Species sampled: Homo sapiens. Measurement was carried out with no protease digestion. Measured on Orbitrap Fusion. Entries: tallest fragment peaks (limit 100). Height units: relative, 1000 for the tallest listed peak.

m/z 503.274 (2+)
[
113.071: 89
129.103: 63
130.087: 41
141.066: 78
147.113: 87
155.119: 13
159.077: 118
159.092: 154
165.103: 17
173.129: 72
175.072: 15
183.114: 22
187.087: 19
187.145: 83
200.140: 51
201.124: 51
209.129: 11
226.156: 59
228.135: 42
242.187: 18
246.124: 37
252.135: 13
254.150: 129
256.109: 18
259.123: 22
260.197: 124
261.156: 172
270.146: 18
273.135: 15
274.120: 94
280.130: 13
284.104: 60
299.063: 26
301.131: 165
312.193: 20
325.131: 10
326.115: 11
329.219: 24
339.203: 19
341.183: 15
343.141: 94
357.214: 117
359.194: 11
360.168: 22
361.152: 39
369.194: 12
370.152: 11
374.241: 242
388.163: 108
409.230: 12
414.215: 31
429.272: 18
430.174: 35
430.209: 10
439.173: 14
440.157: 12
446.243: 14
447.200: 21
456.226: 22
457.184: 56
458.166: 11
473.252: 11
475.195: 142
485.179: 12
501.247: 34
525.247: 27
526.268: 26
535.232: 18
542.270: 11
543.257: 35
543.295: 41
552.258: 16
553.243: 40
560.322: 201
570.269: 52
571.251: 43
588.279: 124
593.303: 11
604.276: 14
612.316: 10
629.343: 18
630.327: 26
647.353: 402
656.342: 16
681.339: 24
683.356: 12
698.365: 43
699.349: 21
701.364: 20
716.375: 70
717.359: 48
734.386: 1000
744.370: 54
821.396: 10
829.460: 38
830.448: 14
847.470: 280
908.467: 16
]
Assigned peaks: y6 734.39 | y5 647.35 | y7 847.47 | y3 374.24 | y4 560.32 | WN internal 301.13 | immonium W 159.09 | SSWN internal 475.20 | b3-H2O 254.15 | y2 260.20 | b2 159.08 | y3-NH3 357.21 | SWN internal 388.16 | SW internal 274.12 | SSW-H2O internal 343.14 | y1 147.11 | b2-H2O 141.07 | LS-CO internal 173.13 | y6-H2O 716.38 | y1-H2O 129.10 | NL-CO internal 200.14 | LS internal 201.12 | y6-NH3 717.36 | NL internal 228.14 | y1-NH3 130.09 | y4-NH3 543.30 | SSW internal 361.15 | y7-H2O 829.46 | SW-CO internal 246.12 | SWNL internal 501.25 | WNL internal 414.22 | y5-NH3 630.33 | LS-H2O internal 183.11 | y2-H2O 242.19 | y5-H2O 629.34 | SW-H2O internal 256.11 | WN-CO internal 273.14 | SS internal 175.07 | b4-H2O 341.18 | y7-NH3 830.45 | SWN-H2O internal 370.15 | b4 359.19
Peptide matches:
#1 GTLSSWNLK (prob. 99%)
Modifications: none; Intensity explained: 73%; Backbone bonds with an ion: 7 of 8; Residues whose order the peaks leave open: G1-T2